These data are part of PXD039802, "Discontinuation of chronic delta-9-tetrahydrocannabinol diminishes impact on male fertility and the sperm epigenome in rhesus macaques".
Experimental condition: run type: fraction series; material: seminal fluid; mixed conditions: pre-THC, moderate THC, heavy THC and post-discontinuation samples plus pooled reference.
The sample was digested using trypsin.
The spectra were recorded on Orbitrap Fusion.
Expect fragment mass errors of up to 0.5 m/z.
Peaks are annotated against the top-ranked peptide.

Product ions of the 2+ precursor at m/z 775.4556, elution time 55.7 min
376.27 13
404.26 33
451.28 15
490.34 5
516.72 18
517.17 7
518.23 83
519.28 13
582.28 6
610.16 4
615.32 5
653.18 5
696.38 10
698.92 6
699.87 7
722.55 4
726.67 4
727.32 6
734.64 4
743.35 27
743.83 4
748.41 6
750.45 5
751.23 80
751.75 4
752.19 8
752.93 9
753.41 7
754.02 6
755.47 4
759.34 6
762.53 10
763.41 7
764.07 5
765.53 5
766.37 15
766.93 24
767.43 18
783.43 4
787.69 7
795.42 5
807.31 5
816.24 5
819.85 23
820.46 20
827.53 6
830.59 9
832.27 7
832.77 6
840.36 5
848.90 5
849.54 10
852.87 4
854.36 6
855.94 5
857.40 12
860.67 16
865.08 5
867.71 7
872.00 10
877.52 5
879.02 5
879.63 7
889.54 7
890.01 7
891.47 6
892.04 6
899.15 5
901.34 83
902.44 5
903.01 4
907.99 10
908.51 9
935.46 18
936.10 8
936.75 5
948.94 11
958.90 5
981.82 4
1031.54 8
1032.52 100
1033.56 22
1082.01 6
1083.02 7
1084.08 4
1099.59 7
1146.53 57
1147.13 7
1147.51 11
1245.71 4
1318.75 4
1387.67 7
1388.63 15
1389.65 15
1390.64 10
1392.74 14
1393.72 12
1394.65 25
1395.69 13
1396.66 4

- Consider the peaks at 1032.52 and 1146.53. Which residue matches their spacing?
  Taking the difference yields 114.01, in agreement with asparagine (N), residue mass 114.04.

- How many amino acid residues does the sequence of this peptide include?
  9 amino acid residues.

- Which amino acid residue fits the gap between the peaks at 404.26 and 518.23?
  The peaks are 113.97 apart, matching asparagine (N) with residue mass 114.04.

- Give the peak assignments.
  y1 at 451.28, y2 at 582.28, y3 at 696.38, y4 at 767.43, y6 at 935.46, y7 at 1032.52, y7++ at 516.72, y8 at 1146.53, b1 at 404.26, b2 at 518.23, b3 at 615.32, b5 at 783.43, b6 at 854.36, b8 at 1099.59, y4-NH3 at 750.45, y5-H2O at 820.46, a1 at 376.27, a2 at 490.34, a5 at 755.47, b2 M+1 at 519.28, y7 M+1 at 1033.56

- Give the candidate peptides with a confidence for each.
  1) (tmtpro)-VNPPAANMK(tmtpro) - 0.99

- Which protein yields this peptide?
  GLIPR1 like 1 (GLIPR1L1, F7BL97), residues 46 to 54 (shared; other genes: 1).

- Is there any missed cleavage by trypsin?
  Zero.

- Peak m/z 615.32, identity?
  Peak m/z 615.32 -> b3: the first 3 residues (VNP), charge 1+.

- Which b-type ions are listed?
  b1, b2, b3, b5, b6 and b8.